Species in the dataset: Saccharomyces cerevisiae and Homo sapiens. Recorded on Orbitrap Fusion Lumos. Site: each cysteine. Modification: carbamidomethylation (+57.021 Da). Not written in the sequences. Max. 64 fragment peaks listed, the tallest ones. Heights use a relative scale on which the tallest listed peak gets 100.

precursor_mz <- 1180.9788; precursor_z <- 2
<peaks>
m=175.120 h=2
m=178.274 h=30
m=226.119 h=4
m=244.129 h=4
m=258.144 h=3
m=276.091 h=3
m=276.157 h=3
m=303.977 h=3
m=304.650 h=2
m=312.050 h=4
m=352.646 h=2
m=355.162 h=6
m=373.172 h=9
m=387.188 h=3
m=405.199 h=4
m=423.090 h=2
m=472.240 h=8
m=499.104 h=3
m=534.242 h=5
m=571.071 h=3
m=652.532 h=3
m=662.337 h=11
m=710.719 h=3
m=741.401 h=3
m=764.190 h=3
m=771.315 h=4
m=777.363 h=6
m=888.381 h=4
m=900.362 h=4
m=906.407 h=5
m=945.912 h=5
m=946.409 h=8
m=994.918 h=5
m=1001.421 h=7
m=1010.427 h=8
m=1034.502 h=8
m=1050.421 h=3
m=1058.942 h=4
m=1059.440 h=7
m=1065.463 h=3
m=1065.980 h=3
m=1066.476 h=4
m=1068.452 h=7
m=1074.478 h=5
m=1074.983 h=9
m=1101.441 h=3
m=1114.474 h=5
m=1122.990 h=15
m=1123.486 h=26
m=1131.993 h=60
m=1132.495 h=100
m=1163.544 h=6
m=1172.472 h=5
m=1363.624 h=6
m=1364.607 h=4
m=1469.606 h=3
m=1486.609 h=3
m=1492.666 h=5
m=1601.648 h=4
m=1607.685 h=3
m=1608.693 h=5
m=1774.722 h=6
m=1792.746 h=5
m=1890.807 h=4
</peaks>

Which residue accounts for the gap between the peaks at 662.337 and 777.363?
The two peaks differ by 115.026; this matches aspartate (D), residue mass 115.027.

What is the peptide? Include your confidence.
1. DKEVS[Phospho]DDEAEEKEDKEEEK (0.99)

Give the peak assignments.
226.119 -> b2-H2O | 244.129 -> b2 | 258.144 -> y2-H2O | 276.157 -> y2 | 355.162 -> b3-H2O | 373.172 -> b3 | 387.188 -> y3-H2O | 405.199 -> y3 | 472.240 -> b4 | 534.242 -> y4 | 662.337 -> y5 | 771.315 -> b7-H3PO4 | 777.363 -> y6 | 900.362 -> b8-H3PO4 | 906.407 -> y7 | 945.912 -> y16-H3PO4(2+) | 946.409 -> y16-H3PO4(2+) isotope | 1010.427 -> y17-H3PO4(2+) | 1034.502 -> y8 | 1050.421 -> y17-H2O(2+) | 1058.942 -> b18-H3PO4(2+) | 1059.440 -> b18-H3PO4(2+) isotope | 1074.478 -> y18-H3PO4(2+) | 1074.983 -> y18-H3PO4(2+) isotope | 1131.993 -> parent-H3PO4(2+) | 1132.495 -> parent-H3PO4(2+) isotope | 1163.544 -> y9 | 1172.472 -> parent-NH3(2+) | 1363.624 -> y11 | 1364.607 -> y11 isotope | 1486.609 -> b13-H3PO4 | 1492.666 -> y12 | 1601.648 -> b14-H3PO4 | 1607.685 -> y13 | 1608.693 -> y13 isotope | 1890.807 -> y16-H3PO4

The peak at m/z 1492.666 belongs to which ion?
Assignment for m/z 1492.666: y12, i.e. the last 12 residues (EAEEKEDKEEEK), charge 1+.

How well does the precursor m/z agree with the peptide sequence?
Error in ppm: +0.1 (calculated m/z 1180.9787).